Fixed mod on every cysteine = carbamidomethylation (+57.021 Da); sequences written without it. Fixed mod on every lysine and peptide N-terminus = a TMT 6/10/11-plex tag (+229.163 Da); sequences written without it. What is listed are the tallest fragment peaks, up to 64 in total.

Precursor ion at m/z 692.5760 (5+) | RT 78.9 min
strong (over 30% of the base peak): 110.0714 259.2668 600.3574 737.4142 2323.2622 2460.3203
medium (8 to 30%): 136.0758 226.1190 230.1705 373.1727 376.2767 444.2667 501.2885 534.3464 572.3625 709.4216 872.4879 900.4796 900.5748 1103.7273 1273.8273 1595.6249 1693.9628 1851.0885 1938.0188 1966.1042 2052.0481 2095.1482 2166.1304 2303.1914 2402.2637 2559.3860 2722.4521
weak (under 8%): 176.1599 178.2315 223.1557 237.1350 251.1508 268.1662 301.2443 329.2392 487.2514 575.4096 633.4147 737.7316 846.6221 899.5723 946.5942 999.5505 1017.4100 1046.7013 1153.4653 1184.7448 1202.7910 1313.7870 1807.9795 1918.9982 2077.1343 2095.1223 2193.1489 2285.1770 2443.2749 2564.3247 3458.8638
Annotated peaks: y_1 +K (376.2767) | y_3 +LK (846.6221) | y_5 +AE (1046.7013) | y_6 +G (1103.7273) | y_7 +V (1202.7910) | y_8 +A (1273.8273) | y_12 (1851.0885) | y_13 +D (1966.1042) | y_14 +E (2095.1482) | y_16 +LD (2323.2622) | y_17 +H (2460.3203) | y_18 +V (2559.3860) | y_19 +Y (2722.4521) | b_1 +V (329.2392) | b_2 +D (444.2667) | b_3 +G (501.2885) | b_4 +V (600.3574) | b_5 +H (737.4142) | b_6 +Y (900.4796) | b_7 +V (999.5505) | y_14-H2O (2077.1343) | y_15-NH3 (2193.1489) | y_17-NH3 (2443.2749) | a_1 (301.2443) | a_4 (572.3625) | a_5 (709.4216) | a_6 (872.4879) | parent (3458.8638) | internal HL-CO (223.1557) | internal VH (237.1350) | internal HL (251.1508) | immonium H (110.0714) | immonium Y (136.0758) | whole tag (230.1705)
Top candidate: VDGVHYVHLDEDRYEEAVGAELKK [99%]
PTMs: only the fixed ones | Elemental formula: C146[13C]12H247N36[15N]3O47 | Calculated mass: 3457.8450 Da | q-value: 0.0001 | Neutral mass: 3457.844 Da

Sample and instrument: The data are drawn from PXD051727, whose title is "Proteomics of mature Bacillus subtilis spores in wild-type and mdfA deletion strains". Organism(s): Bacillus subtilis PY79. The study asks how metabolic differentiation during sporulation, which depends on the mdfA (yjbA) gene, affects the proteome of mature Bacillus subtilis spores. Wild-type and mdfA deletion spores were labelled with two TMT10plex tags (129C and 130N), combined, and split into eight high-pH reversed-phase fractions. Sample conditions: strain: PY79; material: mature spores; extract: high pH reversed-phase peptide fraction; fraction: 3. The digest was prepared with trypsin. Measurements were performed with Orbitrap Fusion as the instrument.